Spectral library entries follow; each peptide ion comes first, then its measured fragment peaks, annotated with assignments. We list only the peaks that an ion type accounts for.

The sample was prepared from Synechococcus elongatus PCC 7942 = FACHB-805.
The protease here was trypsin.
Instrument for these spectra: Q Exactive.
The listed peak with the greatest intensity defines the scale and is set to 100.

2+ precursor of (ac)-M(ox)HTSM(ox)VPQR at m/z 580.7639
(110.072, 100.0) (imm. H)
(175.119, 15.8) (y1)
(190.053, 16.0) (b1)
(221.103, 3.6) (int HT-H2O)
(226.118, 5.1) (int PQ)
(239.114, 10.6) (int HT)
(263.114, 13.5) (b2-CH4SO)
(327.112, 8.1) (b2)
(364.161, 5.4) (b3-CH4SO)
(383.204, 10.4) (y3-NH3)
(400.230, 23.9) (y3)
(428.159, 4.1) (b3)
(454.240, 6.7) (y8-CH4SO++)
(477.235, 10.9) (y8-H2O++)
(486.239, 8.2) (y8++)
(499.297, 6.7) (y4)
(548.763, 10.2) (prec-CH4SO++)
(669.367, 24.6) (y6-CH4SO)
(733.365, 12.0) (y6)
(770.414, 30.6) (y7-CH4SO)
(816.399, 3.5) (y7-H2O)
(834.413, 15.4) (y7)
(907.474, 8.9) (y8-CH4SO)
(971.468, 3.8) (y8)
Reliability: confident

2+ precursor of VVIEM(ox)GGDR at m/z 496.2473
(112.087, 1.9) (imm. R-NH3)
(158.092, 4.5) (y1-NH3)
(171.149, 100.0) (a2)
(175.119, 32.1) (y1)
(199.144, 48.8) (b2)
(215.139, 12.4) (int IE-CO)
(243.134, 7.1) (int IE)
(347.167, 3.0) (y3)
(397.178, 2.0) (y7++)
(404.188, 20.9) (y4)
(487.226, 24.6) (y5-CH4SO)
(551.224, 20.0) (y5)
(616.268, 35.3) (y6-CH4SO)
(662.253, 4.3) (y6-H2O)
(680.266, 25.2) (y6)
(729.351, 73.0) (y7-CH4SO)
(793.349, 30.9) (y7)
(828.422, 9.2) (y8-CH4SO)
(892.412, 3.5) (y8)
Reliability: confident

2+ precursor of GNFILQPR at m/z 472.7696
(101.071, 7.0) (imm. Q)
(112.087, 6.8) (imm. R-NH3)
(120.081, 87.7) (imm. F)
(155.045, 22.1) (b2-NH3)
(158.092, 11.2) (y1-NH3)
(172.071, 55.1) (b2)
(175.119, 30.5) (y1)
(199.180, 59.6) (int IL-CO)
(227.175, 20.7) (int IL)
(242.149, 6.5) (int LQ)
(255.145, 37.8) (y2-NH3)
(272.171, 39.7) (y2)
(302.113, 6.1) (b3-NH3)
(319.140, 16.4) (b3)
(383.203, 5.5) (y3-NH3)
(400.230, 16.8) (y3)
(513.314, 100.0) (y4)
(626.398, 37.8) (y5)
(773.467, 14.9) (y6)
Reliability: confident